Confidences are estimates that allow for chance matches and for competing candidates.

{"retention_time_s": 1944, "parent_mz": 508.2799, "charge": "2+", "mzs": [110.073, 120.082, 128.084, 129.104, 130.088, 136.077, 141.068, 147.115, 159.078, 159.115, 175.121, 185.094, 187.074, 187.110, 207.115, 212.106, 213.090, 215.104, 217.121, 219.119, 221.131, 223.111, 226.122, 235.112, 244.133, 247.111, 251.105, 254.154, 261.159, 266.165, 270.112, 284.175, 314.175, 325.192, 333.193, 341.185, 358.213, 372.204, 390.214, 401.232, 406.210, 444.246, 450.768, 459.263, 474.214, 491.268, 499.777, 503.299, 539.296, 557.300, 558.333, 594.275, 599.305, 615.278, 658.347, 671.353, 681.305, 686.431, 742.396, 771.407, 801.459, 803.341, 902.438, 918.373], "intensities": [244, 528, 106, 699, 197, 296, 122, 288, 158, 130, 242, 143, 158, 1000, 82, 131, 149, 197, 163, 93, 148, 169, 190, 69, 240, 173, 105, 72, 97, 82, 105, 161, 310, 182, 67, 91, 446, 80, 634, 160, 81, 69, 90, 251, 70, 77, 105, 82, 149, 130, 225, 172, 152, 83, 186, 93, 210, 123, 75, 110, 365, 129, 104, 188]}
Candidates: {"DVDKVTPNK": "near certain"}
PTMs: none; Precursor error: +10.5 ppm; Measured neutral mass: 1014.545 Da; Residues the ladder does not order: none
Peaks accounted for: y1-H2O at 129.104, y1-NH3 at 130.088, y1 at 147.115, a2 at 187.110, b2 at 215.104, y4-H2O++ at 221.131, y2-NH3 at 244.133, y2 at 261.159, y3-NH3 at 341.185, y3 at 358.213, y7++ at 401.232, y8++ at 450.768, y4 at 459.263, b5 at 557.300, y5 at 558.333, b6 at 658.347, y6 at 686.431, y7 at 801.459

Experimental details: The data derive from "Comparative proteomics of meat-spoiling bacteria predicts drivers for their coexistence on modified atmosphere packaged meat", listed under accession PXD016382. Sample details: material: bacterial cells; medium: meat simulation medium; time: exponential growth phase. The protease here was trypsin. Fragmentation was carried out by HCD, with Q Exactive HF-X as the instrument.